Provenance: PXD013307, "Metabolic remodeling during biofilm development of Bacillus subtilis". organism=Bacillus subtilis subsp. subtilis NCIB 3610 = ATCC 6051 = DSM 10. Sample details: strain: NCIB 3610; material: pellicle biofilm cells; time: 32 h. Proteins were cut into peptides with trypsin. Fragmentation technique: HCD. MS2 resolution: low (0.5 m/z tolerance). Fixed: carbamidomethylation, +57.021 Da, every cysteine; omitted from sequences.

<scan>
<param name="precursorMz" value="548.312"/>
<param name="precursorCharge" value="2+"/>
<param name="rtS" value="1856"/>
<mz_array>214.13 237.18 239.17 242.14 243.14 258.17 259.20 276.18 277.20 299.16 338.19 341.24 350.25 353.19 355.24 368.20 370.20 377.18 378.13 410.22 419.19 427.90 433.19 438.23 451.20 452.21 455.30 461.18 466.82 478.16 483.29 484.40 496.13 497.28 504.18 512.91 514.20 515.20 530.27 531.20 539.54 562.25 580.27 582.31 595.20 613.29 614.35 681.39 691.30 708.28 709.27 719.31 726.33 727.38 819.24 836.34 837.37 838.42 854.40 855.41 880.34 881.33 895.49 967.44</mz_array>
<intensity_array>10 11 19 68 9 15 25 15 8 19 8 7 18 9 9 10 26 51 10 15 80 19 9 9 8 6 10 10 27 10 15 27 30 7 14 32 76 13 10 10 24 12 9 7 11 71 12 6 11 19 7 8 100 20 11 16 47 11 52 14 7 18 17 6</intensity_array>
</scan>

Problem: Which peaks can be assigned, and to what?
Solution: y6+ (726.33), y4+ (514.20), y5+ (613.29), b3+ (242.14), y7+ (854.40), y3+ (377.18), y9++ (512.91), y8++ (484.40), b4+ (370.20), prec-H2O++ (539.54), y6+ 13C (727.38), y7++ (427.90), b5+ (483.29), y2+ (276.18), y7+ 13C (855.41), y4+ 13C (515.20), y5+ 13C (614.35), a3+ (214.13), y3+ 13C (378.13), a5+ (455.30), b4-NH3+ (353.19), b7+ (719.31), b6+ (582.31), y8+ (967.44)

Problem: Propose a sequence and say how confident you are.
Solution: {"AGLQLVHTEK": "very strong"}